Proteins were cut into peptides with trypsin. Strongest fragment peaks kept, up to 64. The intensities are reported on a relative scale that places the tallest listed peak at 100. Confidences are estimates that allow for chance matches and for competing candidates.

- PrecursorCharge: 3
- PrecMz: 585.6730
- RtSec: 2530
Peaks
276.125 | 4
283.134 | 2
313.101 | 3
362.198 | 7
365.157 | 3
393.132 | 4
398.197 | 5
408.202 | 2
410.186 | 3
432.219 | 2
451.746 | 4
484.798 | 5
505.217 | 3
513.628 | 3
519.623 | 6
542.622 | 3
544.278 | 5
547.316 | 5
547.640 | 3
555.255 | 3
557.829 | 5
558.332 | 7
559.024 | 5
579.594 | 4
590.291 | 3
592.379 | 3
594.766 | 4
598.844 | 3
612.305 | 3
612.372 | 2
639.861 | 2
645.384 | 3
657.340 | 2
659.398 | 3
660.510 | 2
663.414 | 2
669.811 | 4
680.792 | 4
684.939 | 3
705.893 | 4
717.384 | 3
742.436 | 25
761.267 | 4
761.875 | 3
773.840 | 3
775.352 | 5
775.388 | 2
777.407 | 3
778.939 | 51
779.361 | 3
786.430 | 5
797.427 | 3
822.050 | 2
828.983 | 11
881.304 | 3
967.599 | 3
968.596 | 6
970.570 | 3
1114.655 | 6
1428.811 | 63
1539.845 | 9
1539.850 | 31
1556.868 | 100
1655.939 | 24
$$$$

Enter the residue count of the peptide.
17 amino acid residues.

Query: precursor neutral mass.
1753.997 Da [(m/z − 1.00728) × 3].

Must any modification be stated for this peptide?
No, none to report.

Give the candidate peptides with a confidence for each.
VVQGGSIFPKPALVTNK (prob. 99%)

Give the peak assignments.
1556.868 -> y15, 1428.811 -> y14, 778.939 -> y15++, 1539.850 -> y15-NH3, 742.436 -> y7, 1655.939 -> y16, 362.198 -> y3, 558.332 -> y10++ M+1, 1114.655 -> y10, 557.829 -> y10++, 645.384 -> y6

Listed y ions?
y3, y6, y7, y10, y14, y15 and y16.

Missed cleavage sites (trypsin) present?
Missed sites: 0.